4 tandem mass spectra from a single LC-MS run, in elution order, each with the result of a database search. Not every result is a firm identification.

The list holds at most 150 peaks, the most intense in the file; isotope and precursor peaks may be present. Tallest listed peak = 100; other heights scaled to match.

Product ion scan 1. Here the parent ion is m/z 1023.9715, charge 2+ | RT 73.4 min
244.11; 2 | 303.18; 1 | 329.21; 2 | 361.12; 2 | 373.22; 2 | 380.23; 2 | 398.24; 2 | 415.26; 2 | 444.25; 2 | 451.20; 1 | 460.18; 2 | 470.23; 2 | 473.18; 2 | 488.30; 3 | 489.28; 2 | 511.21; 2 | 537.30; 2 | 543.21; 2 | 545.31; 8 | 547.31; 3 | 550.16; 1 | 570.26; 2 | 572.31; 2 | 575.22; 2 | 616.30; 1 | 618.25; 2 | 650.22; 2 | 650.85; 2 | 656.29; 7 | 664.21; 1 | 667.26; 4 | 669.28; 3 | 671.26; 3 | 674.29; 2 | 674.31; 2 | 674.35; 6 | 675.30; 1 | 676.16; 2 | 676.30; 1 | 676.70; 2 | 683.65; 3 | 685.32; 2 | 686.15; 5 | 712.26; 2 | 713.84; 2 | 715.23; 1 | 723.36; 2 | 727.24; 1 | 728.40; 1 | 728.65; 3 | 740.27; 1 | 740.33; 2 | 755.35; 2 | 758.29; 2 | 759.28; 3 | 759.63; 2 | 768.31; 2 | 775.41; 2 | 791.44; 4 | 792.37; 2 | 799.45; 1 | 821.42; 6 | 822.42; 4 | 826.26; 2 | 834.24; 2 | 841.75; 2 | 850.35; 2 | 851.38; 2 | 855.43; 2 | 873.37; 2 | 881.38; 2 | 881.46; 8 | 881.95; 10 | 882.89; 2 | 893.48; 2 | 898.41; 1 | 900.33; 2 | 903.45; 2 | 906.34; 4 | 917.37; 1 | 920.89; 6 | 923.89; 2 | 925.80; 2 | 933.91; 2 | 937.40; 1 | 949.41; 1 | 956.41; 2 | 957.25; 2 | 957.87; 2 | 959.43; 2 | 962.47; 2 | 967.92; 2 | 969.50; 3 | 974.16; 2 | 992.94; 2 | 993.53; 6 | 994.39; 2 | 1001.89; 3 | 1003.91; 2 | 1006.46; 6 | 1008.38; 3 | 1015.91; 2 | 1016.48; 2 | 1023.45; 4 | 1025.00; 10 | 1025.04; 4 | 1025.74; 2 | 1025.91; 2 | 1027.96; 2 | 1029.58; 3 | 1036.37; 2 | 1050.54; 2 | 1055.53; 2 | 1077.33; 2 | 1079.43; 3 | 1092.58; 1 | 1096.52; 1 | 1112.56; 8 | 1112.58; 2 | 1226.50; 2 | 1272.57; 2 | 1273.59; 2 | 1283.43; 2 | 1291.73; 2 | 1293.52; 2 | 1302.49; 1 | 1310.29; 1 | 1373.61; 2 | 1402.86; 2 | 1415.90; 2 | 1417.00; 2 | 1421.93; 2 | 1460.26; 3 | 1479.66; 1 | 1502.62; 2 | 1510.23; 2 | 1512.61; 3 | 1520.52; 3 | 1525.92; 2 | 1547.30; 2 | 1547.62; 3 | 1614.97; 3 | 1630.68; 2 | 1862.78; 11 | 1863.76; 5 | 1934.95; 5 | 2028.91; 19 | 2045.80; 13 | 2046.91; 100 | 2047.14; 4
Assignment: LATASDDTC(cam)GSFFEGPPFK [high]
Calculated monoisotopic mass: 2045.9041 Da; Error: +11.9 ppm; Intensity explained: 34%; Order not shown by the fragments: L1-A2, A4-S5, P16-K19
Matched peaks:
2046.91 → p
1862.78 → y17
1112.56 → y10
545.31 → y5
656.29 → b7-18
821.42 → y7
674.35 → y6
822.42 → y7 isotope
488.30 → y4
1079.43 → b11
1272.57 → y11
444.25 → b5
674.31 → b7
1502.62 → b14
1055.53 → y9
1226.50 → b12
1373.61 → y12
881.38 → y16^2+
917.37 → b9-18

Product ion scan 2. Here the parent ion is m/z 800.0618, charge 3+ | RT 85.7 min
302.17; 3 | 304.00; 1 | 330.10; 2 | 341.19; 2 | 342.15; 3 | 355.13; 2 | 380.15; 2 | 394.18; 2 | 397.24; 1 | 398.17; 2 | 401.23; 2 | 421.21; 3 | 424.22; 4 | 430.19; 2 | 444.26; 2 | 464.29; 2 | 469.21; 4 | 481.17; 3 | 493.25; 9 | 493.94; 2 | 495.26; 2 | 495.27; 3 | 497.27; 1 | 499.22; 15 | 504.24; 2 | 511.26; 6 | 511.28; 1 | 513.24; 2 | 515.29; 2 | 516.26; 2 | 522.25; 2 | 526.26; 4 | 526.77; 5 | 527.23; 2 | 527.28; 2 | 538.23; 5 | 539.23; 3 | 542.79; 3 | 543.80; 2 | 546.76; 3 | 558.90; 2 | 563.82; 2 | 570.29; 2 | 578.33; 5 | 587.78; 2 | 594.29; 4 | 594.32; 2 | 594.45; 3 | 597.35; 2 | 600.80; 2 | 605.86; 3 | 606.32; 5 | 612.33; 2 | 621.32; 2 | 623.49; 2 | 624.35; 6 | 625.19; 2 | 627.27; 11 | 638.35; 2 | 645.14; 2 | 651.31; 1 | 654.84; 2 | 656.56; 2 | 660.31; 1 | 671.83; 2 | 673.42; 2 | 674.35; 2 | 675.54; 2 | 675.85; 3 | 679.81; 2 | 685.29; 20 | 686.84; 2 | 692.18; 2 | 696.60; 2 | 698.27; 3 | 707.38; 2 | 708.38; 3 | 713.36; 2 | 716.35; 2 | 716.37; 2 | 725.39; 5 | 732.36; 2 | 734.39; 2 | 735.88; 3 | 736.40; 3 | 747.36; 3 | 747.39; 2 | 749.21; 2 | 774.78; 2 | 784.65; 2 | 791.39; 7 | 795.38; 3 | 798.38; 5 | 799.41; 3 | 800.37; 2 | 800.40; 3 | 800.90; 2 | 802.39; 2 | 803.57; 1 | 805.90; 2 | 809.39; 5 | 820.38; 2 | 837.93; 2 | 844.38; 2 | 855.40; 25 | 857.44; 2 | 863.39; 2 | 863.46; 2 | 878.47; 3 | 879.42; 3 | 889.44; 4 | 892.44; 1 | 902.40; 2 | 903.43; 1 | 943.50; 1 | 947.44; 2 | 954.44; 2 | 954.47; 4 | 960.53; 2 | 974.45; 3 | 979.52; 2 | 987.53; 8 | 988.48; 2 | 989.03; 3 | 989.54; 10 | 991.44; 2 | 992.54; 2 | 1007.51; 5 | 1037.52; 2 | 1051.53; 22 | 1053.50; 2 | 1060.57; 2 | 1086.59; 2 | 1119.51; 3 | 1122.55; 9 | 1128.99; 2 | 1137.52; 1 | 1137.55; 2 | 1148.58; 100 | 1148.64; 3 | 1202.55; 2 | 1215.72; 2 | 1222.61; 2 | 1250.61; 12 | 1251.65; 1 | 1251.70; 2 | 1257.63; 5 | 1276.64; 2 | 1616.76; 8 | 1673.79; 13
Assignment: IFYSITGPGADQPPVGLFTM(ox)DR [very high]
Calculated monoisotopic mass: 2397.1675 Da; Error: -1.6 ppm; Intensity explained: 50%; Order not shown by the fragments: I1-Y3, P8-A10, T19-R22
Matched peaks:
1148.58 → y10
855.40 → y7
1051.53 → y9
685.29 → y5
1673.79 → y16
1250.61 → b12
1122.55 → b11
493.25 → b4-18
987.53 → y9-64
1616.76 → y15
624.35 → b5
511.26 → b4
725.39 → b6
1007.51 → b10
526.77 → y9^2+ isotope
538.23 → y4
606.32 → b5-18
798.38 → y6
954.47 → y8
424.22 → b3
526.26 → y9^2+
879.42 → y17-17^2+
539.23 → y4 isotope
302.17 → internal SIT
398.17 → internal FYS
1276.64 → y11
979.52 → a10
707.38 → b6-18
464.29 → internal PPVGL
1222.61 → a12

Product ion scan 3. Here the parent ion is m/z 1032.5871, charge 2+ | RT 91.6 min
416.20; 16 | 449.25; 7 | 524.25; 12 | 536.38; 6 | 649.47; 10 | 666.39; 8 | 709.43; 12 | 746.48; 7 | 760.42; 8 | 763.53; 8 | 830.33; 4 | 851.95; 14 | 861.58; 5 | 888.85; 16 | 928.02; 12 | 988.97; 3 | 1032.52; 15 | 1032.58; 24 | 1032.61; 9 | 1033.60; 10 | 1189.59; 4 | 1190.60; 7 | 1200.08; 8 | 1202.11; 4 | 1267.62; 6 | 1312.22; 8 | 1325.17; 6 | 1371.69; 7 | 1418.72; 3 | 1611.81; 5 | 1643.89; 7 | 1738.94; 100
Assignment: IVLPILNLDANQNLVADTK [low]
Matched peaks:
1738.94 → y16
649.47 → b6
760.42 → y7
746.48 → b7-17
536.38 → b5

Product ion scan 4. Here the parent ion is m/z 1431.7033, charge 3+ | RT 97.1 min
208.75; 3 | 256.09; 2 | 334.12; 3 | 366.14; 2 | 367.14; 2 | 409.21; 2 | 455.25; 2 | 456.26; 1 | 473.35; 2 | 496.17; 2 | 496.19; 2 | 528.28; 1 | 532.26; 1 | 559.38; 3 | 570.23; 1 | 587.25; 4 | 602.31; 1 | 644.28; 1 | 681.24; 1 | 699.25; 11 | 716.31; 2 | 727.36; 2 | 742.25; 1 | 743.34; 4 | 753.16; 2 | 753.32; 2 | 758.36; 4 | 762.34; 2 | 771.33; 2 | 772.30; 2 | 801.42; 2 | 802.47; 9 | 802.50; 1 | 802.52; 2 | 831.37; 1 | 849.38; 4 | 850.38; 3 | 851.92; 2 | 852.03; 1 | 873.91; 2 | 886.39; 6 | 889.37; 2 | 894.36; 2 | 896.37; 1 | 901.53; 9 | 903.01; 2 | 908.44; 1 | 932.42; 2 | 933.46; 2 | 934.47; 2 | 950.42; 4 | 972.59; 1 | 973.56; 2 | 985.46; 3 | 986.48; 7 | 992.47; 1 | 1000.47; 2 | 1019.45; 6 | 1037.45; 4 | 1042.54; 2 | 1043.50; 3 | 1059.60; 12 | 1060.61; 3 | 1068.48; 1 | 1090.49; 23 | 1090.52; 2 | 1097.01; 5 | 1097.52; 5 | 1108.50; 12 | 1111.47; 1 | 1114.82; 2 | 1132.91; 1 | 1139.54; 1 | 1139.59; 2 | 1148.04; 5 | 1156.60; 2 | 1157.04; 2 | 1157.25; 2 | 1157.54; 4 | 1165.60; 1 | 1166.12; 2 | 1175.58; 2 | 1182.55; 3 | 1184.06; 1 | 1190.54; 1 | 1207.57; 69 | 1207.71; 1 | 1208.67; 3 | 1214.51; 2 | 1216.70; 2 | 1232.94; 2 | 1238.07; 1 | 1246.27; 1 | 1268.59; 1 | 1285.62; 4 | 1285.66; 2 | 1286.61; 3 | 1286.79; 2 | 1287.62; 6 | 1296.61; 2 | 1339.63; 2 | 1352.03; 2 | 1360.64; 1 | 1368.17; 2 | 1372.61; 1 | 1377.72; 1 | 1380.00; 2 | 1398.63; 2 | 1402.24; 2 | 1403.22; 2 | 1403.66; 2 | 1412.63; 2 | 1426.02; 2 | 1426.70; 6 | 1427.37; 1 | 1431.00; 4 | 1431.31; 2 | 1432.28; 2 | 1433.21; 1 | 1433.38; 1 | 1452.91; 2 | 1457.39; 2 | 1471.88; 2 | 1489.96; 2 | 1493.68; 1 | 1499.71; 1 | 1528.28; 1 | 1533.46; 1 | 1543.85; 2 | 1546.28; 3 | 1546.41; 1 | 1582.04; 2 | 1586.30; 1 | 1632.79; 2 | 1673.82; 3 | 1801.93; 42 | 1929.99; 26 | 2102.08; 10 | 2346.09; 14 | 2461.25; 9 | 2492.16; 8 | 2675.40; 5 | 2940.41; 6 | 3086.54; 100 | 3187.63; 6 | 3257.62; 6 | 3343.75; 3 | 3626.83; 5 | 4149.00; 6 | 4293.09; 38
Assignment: VSLEFC(cam)P(ox)TSAVPGEETIMQVTAQPESLC(cam)GVSAVDQSVLIK [high]
Calculated monoisotopic mass: 4292.0902 Da; Error: -0.5 ppm; Intensity explained: 57%; Order not shown by the fragments: V1-P7, T8-S9, P12-V20, T21-A22, P24-V30, S31-A32, D34-Q35, S36-K40
Matched peaks:
3086.54 → y29
1207.57 → b11
1801.93 → y17
4293.09 → p
1929.99 → y18
1090.49 → b10-18
2346.09 → b22-18
1059.60 → y10
1108.50 → b10
2102.08 → y20
802.47 → y7
901.53 → y8
2492.16 → b23
1019.45 → b9-18
849.38 → b7
1037.45 → b9
587.25 → internal PESLC(cam)
1060.61 → y10 isotope
559.38 → y5
850.38 → b7 isotope
932.42 → b8-18
1426.02 → p-17^3+
1156.60 → y22-17^2+
1042.54 → y20-18^2+
831.37 → b7-18

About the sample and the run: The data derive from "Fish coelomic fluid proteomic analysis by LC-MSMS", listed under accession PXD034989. Enzymatic digestion was performed using trypsin. Source instrument: timsTOF Pro.